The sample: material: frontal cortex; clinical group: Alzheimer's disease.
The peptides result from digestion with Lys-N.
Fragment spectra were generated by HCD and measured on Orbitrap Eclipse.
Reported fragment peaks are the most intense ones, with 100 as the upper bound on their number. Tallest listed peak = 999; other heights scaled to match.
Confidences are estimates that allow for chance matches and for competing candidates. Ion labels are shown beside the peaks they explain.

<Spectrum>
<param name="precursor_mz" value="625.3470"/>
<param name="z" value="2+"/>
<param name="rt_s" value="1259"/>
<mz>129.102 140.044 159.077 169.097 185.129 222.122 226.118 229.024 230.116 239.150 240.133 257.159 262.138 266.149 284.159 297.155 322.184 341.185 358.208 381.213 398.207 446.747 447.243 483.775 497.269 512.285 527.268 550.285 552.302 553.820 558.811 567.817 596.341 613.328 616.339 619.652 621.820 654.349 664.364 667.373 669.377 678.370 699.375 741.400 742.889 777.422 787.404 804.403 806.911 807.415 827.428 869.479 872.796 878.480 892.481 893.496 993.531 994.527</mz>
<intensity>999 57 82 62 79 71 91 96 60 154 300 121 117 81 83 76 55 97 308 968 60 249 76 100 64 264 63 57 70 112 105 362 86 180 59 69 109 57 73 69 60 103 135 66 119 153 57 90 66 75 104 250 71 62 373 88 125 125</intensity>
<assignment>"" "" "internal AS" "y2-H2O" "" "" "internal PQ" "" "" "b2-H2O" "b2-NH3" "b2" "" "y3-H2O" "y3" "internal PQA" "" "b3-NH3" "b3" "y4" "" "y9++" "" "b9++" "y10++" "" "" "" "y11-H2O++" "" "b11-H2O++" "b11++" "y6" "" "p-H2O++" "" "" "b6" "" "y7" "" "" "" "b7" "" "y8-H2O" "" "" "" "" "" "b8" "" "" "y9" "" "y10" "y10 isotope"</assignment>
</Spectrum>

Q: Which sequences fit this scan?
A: KQTPQASKPPAP (99%)

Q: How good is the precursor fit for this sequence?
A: The error is -2.5 ppm, given a calculated m/z of 625.3486.

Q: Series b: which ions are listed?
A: b2, b3, b6, b7, b8, b9 and b11.